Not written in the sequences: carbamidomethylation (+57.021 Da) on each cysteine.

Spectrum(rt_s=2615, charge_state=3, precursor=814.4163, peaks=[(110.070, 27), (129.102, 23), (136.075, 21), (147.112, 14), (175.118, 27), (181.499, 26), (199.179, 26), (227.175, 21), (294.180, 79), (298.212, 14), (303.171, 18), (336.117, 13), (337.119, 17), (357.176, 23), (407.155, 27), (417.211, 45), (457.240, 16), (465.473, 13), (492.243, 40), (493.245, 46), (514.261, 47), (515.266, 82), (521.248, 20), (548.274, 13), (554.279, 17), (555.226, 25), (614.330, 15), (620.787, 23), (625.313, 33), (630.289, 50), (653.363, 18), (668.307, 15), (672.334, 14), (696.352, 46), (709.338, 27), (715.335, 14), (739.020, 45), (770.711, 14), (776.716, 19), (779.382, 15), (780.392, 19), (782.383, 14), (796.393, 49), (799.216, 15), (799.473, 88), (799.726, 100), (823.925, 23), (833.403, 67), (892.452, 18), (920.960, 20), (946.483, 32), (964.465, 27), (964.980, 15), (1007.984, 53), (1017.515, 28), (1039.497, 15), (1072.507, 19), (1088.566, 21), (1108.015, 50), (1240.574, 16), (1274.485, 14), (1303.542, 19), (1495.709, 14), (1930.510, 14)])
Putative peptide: LLAESSGHSGTEALAALHAAHGQGR (firm, 99%)
Modifications: none; Chemical formula: C102H165N35O35; Precursor error: +2.6 ppm; Explained intensity: 41%; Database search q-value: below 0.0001; Observed mass: 2440.227 Da; Order taken from the database: G10-A13, H21-G24
Explained peaks:
175.118,y1
554.279,y5
625.313,y6
696.352,y7
833.403,y8
417.211,y8 2+
946.483,y9
1017.515,y10
1088.566,y11
780.392,y16 2+
823.925,y17 2+
892.452,y18 2+
920.960,y19 2+
964.465,y20 2+
1007.984,y21 2+
1072.507,y22 2+
1108.015,y23 2+
739.020,y23 3+
776.716,y24 3+
227.175,b2
298.212,b3
1240.574,b13
620.787,b13 2+
1495.709,b16
199.179,a2
110.070,imm(H)

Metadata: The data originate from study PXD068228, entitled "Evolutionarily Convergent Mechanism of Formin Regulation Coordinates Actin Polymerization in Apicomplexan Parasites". Derived from Toxoplasma gondii ME49. Experimental condition: strain: ME49; extract: in-gel tryptic digest. The protease here was trypsin. Spectra were acquired on Orbitrap Eclipse.